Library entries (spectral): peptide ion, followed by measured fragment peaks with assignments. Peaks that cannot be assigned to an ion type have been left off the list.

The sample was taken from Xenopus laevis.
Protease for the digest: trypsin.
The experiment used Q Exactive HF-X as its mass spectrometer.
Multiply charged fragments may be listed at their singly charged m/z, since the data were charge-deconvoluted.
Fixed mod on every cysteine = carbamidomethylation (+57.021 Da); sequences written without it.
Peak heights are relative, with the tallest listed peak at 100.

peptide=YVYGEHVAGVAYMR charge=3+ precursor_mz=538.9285
101.071 → 5 "internal AG-CO" / 102.055 → 5 "immonium E" /
110.072 → 27 "immonium H" / 129.066 → 5 "internal AG" /
136.076 → 100 "immonium Y" / 143.118 → 3 "internal VA-CO" /
171.113 → 3 "internal VA" / 175.119 → 16 "y1" /
207.113 → 13 "internal AY-CO" / 209.140 → 5 "internal HV-CO" /
228.134 → 3 "internal VAG" / 235.108 → 4 "internal AY" /
235.144 → 53 "a2" / 237.135 → 4 "internal HV" /
239.114 → 8 "internal EH-CO" / 263.139 → 7 "b2" /
267.108 → 4 "internal EH" / 324.130 → 5 "internal GEH" /
469.222 → 3 "y3" / 487.192 → 11 "internal YGEH" /
558.265 → 8 "y10-NH3++" / 595.296 → 3 "y11++" /
696.350 → 22 "y6" / 767.387 → 59 "y7" /
866.457 → 30 "y8" / 1003.511 → 11 "y9" /
1352.636 → 17 "y12"
Estimated confidence: 98%

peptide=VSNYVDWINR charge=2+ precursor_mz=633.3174
112.087 → 2 "immonium R-NH3" / 136.076 → 15 "immonium Y" /
159.092 → 9 "immonium W" / 159.113 → 23 "a2" /
169.097 → 4 "b2-H2O" / 175.119 → 16 "y1" /
184.072 → 3 "internal SN-H2O" / 187.108 → 14 "b2" /
202.082 → 17 "internal SN" / 235.144 → 3 "internal YV-CO" /
250.119 → 24 "internal NY-CO" / 263.139 → 2 "internal YV" /
272.135 → 7 "y2-NH3" / 278.113 → 9 "internal NY" /
283.140 → 14 "b3-H2O" / 289.162 → 15 "y2" /
301.150 → 19 "b3" / 302.114 → 5 "internal DW" /
365.145 → 9 "internal SNY" / 377.181 → 2 "internal NYV" /
385.219 → 3 "y3-NH3" / 401.182 → 7 "internal VDW" /
402.246 → 15 "y3" / 436.219 → 12 "a4" /
447.187 → 2 "b4-NH3" / 464.214 → 10 "b4" /
571.300 → 3 "y4-NH3" / 588.325 → 76 "y4" /
686.326 → 3 "y5-NH3" / 703.352 → 100 "y5" /
802.420 → 86 "y6" / 965.483 → 40 "y7" /
1062.502 → 7 "y8-NH3" / 1079.526 → 33 "y8" /
1149.534 → 15 "y9-NH3" / 1166.557 → 37 "y9"
Estimated confidence: 99%